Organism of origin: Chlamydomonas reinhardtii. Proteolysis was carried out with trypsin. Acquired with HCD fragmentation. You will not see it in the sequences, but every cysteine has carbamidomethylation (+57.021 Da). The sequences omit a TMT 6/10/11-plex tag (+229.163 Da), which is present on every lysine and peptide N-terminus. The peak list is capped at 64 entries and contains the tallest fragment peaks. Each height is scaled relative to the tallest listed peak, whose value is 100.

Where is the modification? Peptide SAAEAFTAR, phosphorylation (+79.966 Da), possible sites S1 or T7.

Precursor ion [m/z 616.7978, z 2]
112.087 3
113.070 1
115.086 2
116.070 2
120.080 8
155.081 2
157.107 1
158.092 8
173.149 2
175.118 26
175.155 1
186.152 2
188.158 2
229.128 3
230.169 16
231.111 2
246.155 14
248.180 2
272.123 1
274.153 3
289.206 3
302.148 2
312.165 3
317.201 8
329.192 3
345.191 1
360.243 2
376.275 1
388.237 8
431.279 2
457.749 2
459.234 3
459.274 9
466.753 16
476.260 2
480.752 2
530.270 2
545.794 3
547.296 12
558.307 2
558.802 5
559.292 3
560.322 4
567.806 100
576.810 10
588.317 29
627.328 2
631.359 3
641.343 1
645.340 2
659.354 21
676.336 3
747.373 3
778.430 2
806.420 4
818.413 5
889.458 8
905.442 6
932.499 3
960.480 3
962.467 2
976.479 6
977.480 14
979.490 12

Supporting ion data: b3 at 459.274, b4 at 588.317 and b5 at 659.354. Fit: T7, not S1. The modification sits at T7, so the peptide is SAAEAFT[Phospho]AR.

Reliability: 99%
Marked peaks:
- 112.087: immonium R-NH3
- 120.080: immonium F
- 157.107: y1-H2O
- 158.092: y1-NH3
- 175.118: y1
- 229.128: y2-NH3
- 230.169: tag ion
- 246.155: y2
- 272.123: int AAE
- 274.153: y5-H3PO4++
- 289.206: a1
- 317.201: b1
- 329.192: y3-H3PO4
- 360.243: a2
- 388.237: b2
- 431.279: a3
- 459.274: b3
- 476.260: y4-H3PO4
- 547.296: y5-H3PO4
- 560.322: a4
- 567.806: prec-H3PO4++
- 588.317: b4
- 631.359: a5
- 641.343: b5-H2O
- 659.354: b5
- 676.336: y6-H3PO4
- 747.373: y7-H3PO4
- 778.430: a6
- 806.420: b6
- 818.413: y8-H3PO4
- 889.458: b7-H3PO4